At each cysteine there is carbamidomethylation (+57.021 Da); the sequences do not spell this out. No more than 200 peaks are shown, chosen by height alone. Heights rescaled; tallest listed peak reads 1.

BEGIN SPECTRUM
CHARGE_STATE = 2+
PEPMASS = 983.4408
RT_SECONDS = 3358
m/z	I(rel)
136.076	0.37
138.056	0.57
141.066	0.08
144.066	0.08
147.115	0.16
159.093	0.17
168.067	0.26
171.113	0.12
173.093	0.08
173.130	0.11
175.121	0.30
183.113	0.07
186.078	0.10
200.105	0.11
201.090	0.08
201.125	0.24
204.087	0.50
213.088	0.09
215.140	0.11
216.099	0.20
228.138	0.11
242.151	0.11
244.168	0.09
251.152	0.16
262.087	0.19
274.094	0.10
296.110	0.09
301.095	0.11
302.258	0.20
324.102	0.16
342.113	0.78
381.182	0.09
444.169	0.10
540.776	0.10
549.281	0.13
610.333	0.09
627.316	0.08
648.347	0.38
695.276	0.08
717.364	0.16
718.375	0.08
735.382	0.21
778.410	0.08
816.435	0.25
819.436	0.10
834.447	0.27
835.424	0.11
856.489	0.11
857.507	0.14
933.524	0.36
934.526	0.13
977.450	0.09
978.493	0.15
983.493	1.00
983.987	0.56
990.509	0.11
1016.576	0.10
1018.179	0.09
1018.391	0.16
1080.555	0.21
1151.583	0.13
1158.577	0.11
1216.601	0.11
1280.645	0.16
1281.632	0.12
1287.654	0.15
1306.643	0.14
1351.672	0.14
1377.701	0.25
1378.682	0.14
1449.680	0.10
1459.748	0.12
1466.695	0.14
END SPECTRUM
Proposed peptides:
#1 PTHVNVSVVM[Oxidation]AEADGTCY 0.99
Mods: oxidation on M10
Molecular formula: C82H128N22O30S2
Calculated mass: 1964.8608 Da
Error: +3.2 ppm
Backbone bonds with an ion: 11 of 17
Neutral mass: 1964.867 Da
Peak labels: y2+ = 342.113 | b5+ = 549.281 | b6+ = 648.347 | b7+ = 735.382 | b8+ = 834.447 | b9+ = 933.524 | b10+ = 1080.555 | b10++ = 540.776 | b11+ = 1151.583 | b12+ = 1280.645 | b13+ = 1351.672 | b14+ = 1466.695 | y2-H2O+ = 324.102 | b7-H2O+ = 717.364 | b8-H2O+ = 816.435 | b14-NH3+ = 1449.680 | a2+ = 171.113 | imm(Y) = 136.076 | b9+ 13C = 934.526

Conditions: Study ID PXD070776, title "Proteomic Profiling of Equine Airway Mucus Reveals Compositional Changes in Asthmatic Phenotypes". Sample from Equus caballus. Experimental condition: material: airway mucus from bronchoalveolar lavage fluid; extract: Alcian Blue precipitated mucus pellet, FASP tryptic digest. Protein cleavage by trypsin. The peptide ions were fragmented by HCD; the mass spectrometer was Q Exactive HF.